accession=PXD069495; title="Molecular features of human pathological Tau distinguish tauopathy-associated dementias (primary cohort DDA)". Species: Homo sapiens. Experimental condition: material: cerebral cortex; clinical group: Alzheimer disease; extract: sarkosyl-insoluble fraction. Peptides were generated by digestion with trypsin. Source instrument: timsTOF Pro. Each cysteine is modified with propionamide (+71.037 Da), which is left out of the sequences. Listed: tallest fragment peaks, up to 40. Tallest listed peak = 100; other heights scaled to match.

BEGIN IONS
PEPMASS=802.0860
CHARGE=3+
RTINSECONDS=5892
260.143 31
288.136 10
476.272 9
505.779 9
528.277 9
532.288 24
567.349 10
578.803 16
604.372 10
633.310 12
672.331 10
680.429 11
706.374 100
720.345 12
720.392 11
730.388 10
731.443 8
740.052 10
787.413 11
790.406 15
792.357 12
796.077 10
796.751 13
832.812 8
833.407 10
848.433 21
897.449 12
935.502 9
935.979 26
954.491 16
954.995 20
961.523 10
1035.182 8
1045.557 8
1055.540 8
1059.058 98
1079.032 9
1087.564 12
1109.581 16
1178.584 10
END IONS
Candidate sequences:
* WTPIIKDIMEDTIEDKLDTK	90%
Calculated monoisotopic mass: 2403.2243 Da
From protein: Syntaxin-binding protein 1 (STXBP1, P61764)
Species: Homo sapiens
Fragment ions:
mz,ion
260.14,a2
288.14,b2
476.27,y4
567.35,internal PIIKD
604.37,y5
706.37,y18(3+)
740.05,y19(3+)
796.08,precursor-18(3+)
833.41,y14(2+)
848.43,y7
897.45,y15(2+)
961.52,y8
1045.56,y9-17
1059.06,y18(2+)
1079.03,b18(2+)
1109.58,y19(2+)